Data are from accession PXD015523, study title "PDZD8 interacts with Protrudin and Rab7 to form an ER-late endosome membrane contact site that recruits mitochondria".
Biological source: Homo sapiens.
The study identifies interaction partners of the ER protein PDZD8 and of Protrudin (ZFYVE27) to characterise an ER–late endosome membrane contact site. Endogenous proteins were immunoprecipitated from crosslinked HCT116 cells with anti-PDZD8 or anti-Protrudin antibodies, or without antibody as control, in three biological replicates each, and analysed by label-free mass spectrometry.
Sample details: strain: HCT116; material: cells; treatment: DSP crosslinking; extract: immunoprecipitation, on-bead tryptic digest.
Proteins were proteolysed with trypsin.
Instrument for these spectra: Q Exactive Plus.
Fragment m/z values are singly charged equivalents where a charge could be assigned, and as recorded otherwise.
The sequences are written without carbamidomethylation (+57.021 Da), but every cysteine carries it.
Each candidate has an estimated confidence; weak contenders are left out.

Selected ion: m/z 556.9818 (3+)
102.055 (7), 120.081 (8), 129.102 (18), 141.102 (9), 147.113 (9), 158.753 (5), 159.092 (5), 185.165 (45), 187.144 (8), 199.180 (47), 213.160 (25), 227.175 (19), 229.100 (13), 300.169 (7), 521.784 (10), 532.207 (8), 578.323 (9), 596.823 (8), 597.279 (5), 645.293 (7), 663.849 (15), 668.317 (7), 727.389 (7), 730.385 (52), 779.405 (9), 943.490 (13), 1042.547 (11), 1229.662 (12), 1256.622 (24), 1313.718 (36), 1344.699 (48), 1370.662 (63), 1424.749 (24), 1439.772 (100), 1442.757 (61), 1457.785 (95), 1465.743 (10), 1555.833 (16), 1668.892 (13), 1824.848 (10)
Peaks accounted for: 102.055 = imm(E) | 199.180 = a2 | 227.175 = b2 | 521.784 = y9 2+ | 578.323 = y10 2+ | 730.385 = y6 | 943.490 = y8 | 1042.547 = y9 | 1313.718 = y12 | 1424.749 = y13-H2O | 1442.757 = y13 | 1555.833 = y14
Best candidate: LLEGTIVNVPEKNSR
Certainty: 0.99
Molecular formula: C72H125N21O24 | Precursor error: +1.8 ppm | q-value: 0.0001 | From protein: ATP-dependent clpX-like chaperone, mitochondrial (CLPX, O76031)